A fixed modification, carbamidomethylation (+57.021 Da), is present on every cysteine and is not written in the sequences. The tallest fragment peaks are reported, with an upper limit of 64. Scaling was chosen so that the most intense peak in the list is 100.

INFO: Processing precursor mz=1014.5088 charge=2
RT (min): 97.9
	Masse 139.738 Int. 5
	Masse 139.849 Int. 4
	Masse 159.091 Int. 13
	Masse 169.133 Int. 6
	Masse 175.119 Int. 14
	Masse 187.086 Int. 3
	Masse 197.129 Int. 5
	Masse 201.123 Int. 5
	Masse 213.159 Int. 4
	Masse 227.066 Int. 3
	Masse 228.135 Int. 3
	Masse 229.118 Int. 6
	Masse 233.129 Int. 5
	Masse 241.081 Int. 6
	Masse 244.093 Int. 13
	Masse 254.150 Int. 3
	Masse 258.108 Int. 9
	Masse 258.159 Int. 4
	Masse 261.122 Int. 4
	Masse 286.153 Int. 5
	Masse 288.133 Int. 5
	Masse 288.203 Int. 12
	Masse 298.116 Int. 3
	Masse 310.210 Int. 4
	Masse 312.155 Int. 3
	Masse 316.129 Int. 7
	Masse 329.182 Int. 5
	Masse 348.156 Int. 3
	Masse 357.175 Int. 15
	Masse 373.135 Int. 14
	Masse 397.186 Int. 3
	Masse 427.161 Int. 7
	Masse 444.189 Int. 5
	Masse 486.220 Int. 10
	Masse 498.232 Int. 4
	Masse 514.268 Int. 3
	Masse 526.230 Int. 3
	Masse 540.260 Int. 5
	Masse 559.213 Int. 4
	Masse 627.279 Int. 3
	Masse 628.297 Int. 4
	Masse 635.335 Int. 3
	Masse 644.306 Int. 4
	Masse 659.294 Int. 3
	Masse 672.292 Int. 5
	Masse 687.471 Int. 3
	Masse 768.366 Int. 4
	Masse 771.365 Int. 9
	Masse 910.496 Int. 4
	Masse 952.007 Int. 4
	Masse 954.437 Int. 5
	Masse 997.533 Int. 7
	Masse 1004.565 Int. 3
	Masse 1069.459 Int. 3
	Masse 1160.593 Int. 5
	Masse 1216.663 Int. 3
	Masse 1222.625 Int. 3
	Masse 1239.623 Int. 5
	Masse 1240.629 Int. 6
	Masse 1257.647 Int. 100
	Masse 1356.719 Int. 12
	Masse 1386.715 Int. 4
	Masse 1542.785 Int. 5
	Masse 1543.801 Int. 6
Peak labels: y1 at 175.119 | y2 at 288.203 | y8 at 910.496 | y9 at 997.533 | y10 at 1160.593 | y11 at 1257.647 | y12 at 1356.719 | y13 at 1542.785 | b2 at 229.118 | b3 at 357.175 | b4 at 486.220 | b5 at 672.292 | b6 at 771.365 | y11-H2O at 1239.623 | y11-NH3 at 1240.629 | a2 at 201.123 | a3 at 329.182 | a5 at 644.306 | internal VP-CO at 169.133 | internal VP at 197.129 | internal PY-CO at 233.129 | internal DQ at 244.093 | internal QE at 258.108 | internal WV-CO at 258.159 | internal PY at 261.122 | internal WV at 286.153 | internal EW-CO at 288.133 | internal EW-H2O at 298.116 | internal EW at 316.129 | internal PYS at 348.156 | internal DQE at 373.135 | internal QEW at 444.189 | internal DQEW at 559.213 | W immonium at 159.091 | y13 iso1 at 1543.801
Rank 1: LDQEWVPYSTSASLYIR (prob. 0.99)
Molecular formula: C93H138N22O29; Calculated monoisotopic mass: 2027.0000 Da; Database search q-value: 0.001; Precursor neutral mass: 2027.003 Da; Order taken from the database: L1-D2, T10-Y15

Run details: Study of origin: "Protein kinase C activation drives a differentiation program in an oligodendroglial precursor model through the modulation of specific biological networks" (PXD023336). Sample species: Homo sapiens. Sample details: strain: MO3.13 oligodendroglial cell line; material: cells; treatment: untreated control; medium: DMEM high glucose with 10% FBS. The proteins had been digested by trypsin. Spectra from Q Exactive, fragmentation method HCD.